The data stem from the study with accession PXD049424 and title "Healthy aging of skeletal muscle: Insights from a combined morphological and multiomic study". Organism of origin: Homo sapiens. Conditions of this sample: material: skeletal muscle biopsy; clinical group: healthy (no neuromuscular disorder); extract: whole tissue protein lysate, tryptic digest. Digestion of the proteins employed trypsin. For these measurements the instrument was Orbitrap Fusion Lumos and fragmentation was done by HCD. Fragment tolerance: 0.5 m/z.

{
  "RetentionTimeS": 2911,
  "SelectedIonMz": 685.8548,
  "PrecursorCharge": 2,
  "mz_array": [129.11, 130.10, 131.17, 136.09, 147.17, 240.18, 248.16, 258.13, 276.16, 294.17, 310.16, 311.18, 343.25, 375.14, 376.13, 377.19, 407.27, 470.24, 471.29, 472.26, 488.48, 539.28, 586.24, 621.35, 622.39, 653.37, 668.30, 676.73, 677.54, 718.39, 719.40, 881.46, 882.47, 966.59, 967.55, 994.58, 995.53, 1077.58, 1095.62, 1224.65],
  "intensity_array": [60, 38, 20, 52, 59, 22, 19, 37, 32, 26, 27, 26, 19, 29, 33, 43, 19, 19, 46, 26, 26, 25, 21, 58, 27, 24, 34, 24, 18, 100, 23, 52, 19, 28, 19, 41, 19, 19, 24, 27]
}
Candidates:
1) RGELFDYLTEK: 99%
Molecular formula: C62H95N15O20 | Error: +5.3 ppm | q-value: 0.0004 | From protein: Phosphorylase b kinase gamma catalytic chain, skeletal muscle/heart isoform (PHKG1, Q16816) | Species: Homo sapiens
Labelled peaks:
mz,ion
718.39,b6
129.11,a1
147.17,y1
136.09,immonium Y
881.46,b7
377.19,y3
994.58,b8
276.16,y2
966.59,a8
1224.65,b10
676.73,prec-18^2
1095.62,b9
653.37,y5
719.40,b6 M+1
586.24,b5-17
882.47,b7 M+1
1077.58,b9-18
343.25,b3
995.53,b8 M+1